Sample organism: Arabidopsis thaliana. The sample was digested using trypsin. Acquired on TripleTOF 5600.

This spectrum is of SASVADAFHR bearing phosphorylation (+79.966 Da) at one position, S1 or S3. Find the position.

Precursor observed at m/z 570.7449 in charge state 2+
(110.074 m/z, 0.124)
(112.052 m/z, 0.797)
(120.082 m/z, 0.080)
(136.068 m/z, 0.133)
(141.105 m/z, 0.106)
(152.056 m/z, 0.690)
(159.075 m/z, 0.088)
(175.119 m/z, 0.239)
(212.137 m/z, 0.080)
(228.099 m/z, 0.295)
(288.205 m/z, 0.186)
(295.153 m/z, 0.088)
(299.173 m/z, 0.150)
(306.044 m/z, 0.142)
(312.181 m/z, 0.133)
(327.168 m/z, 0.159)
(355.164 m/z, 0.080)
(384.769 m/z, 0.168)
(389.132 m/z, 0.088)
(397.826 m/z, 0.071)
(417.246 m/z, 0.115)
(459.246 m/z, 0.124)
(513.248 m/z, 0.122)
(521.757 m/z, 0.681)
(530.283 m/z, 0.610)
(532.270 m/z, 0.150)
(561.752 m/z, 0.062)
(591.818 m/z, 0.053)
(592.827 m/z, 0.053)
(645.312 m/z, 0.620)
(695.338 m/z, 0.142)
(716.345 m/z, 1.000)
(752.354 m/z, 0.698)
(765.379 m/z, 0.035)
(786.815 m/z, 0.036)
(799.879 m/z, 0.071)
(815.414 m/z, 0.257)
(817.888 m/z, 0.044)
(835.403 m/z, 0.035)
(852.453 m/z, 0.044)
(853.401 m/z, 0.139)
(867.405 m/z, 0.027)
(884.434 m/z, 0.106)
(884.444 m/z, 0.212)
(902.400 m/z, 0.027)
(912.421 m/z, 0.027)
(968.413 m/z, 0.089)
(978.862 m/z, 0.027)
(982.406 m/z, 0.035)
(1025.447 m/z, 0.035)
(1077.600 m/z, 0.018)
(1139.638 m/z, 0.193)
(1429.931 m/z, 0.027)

The modification is located at S3, i.e. SAS[Phospho]VADAFHR. A fit to b2 at 159.075 and y8 at 982.406 is obtained with S3 and not with S1.

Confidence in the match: 98%
Labelled peaks: 175.119 y1 | 312.181 y2 | 459.246 y3 | 530.283 y4 | 645.312 y5 | 716.345 y6 | 815.414 y7 | 982.406 y8 | 159.075 b2 | 295.153 y2-NH3 | 513.248 y4-NH3 | 884.434 y8-H3PO4 | 228.099 b3-H3PO4 | 327.168 b4-H3PO4 | 521.757 p-H3PO4^2 | 110.074 imm(H) | 120.082 imm(F)